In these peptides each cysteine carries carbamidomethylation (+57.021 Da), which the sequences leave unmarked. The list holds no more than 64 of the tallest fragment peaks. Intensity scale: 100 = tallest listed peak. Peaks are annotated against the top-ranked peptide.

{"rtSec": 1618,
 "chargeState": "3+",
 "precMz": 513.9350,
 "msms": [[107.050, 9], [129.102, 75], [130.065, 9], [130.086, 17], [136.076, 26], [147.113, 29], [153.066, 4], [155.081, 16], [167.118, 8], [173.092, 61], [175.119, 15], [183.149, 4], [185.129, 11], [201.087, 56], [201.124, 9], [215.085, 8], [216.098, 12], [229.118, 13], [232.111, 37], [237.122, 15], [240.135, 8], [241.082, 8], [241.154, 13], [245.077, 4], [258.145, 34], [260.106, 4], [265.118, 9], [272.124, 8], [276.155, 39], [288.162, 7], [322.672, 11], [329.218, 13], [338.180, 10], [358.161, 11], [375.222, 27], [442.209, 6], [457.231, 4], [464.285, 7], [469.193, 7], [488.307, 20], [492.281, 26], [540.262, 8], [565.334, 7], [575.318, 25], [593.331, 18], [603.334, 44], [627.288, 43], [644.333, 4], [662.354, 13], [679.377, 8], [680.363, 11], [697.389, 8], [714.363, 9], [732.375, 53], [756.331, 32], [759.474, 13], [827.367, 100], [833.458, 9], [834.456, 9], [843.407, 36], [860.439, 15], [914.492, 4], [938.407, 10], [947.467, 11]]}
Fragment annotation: 129.102 [y1-H2O], 130.086 [y1-NH3], 136.076 [immonium Y], 147.113 [y1], 258.145 [y2-H2O], 276.155 [y2], 288.162 [b5-H2O²⁺], 329.218 [b3], 358.161 [int EDL], 375.222 [y3], 457.231 [int EDLV], 464.285 [a4], 488.307 [y4], 492.281 [b4], 565.334 [a5], 575.318 [b5-H2O], 593.331 [b5], 603.334 [y5], 662.354 [b6-H2O], 680.363 [b6], 714.363 [y6-H2O], 732.375 [y6], 843.407 [y7-NH3], 860.439 [y7], 947.467 [y8]
Best hit: KVTYTSQEDLVEK
Posterior probability: 0.99
Could also be: -
Theoretical neutral mass: 1538.7828 Da
Mass error: +0.2 ppm
Intensity explained: 48%
Bonds covered: 10 of 12
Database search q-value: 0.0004
Source protein: Complement factor I (CFI, P05156)
Protein's organism: Homo sapiens
Precursor neutral mass: 1538.783 Da
Specificity: one end was not made by the enzyme

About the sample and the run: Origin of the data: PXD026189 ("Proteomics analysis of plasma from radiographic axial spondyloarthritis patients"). Sample from Homo sapiens. The sample: material: depleted plasma; time: baseline; treatment: none (pre-treatment); clinical group: axial spondyloarthritis, non-responder. The digestion used trypsin. Acquisition instrument: Q Exactive HF.